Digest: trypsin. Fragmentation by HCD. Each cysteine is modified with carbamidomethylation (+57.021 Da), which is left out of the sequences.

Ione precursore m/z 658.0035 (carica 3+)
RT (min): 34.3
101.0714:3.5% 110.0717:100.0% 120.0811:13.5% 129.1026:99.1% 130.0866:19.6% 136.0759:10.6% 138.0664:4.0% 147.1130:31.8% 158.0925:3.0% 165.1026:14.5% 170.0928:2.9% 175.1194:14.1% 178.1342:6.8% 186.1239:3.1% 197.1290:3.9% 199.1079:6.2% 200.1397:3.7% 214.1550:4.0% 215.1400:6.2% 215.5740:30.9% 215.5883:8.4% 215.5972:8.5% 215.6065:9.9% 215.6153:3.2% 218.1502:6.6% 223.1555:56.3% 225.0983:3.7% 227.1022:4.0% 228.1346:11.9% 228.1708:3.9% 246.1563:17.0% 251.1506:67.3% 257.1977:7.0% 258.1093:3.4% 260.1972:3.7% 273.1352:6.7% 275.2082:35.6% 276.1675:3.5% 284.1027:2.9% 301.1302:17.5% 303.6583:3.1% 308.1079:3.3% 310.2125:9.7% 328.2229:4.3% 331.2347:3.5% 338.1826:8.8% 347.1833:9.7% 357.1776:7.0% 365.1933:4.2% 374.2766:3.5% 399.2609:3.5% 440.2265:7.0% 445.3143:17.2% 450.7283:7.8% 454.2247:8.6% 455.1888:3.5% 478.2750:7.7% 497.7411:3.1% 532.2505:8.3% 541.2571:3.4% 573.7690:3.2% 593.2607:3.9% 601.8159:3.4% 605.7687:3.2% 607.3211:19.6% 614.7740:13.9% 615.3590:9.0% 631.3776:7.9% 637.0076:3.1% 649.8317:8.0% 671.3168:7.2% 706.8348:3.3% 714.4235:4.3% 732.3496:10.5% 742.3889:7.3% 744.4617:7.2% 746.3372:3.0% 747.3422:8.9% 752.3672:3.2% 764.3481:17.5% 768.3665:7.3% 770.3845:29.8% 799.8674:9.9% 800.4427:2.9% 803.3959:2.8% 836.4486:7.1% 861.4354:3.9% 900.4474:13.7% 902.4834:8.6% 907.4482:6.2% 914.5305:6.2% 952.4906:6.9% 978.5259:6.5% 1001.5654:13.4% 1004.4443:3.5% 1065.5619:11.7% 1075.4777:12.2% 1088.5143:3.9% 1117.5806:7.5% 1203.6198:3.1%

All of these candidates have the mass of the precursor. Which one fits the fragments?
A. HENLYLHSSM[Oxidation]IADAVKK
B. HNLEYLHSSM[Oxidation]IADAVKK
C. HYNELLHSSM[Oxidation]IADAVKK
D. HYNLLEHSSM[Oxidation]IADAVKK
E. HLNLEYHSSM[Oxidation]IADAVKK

E; HLNLEYHSSM[Oxidation]IADAVKK. A count of matched b and y ions gives 19 for A, 20 for B, 21 for C, 21 for D and 24 for E.

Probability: 99%
Peak annotations: 147.11 y1, 275.21 y2, 374.28 y3, 445.31 y4, 631.38 y6, 744.46 y7, 978.53 y9, 1065.56 y10, 601.82 y11^2+, 861.44 y15^2+, 251.15 b2, 365.19 b3, 478.28 b4, 607.32 b5, 770.38 b6, 907.45 b7, 454.22 b7^2+, 497.74 b8^2+, 541.26 b9^2+, 614.77 b10^2+, 671.32 b11^2+, 706.83 b12^2+, 764.35 b13^2+, 799.87 b14^2+, 129.10 y1-18, 130.09 y1-17, 257.20 y2-18, 914.53 y9-64, 1001.57 y10-64, 347.18 b3-18, 752.37 b6-18, 532.25 b9-18^2+, 605.77 b10-18^2+, 223.16 a2, 742.39 a6, 200.14 int LN-28, 225.10 int HS, 228.13 int LN, 228.17 int VK, 258.11 int ADA, 273.14 int YH-28, 301.13 int YH, 357.18 int NLE, 110.07 Imm-H, 136.08 Imm-Y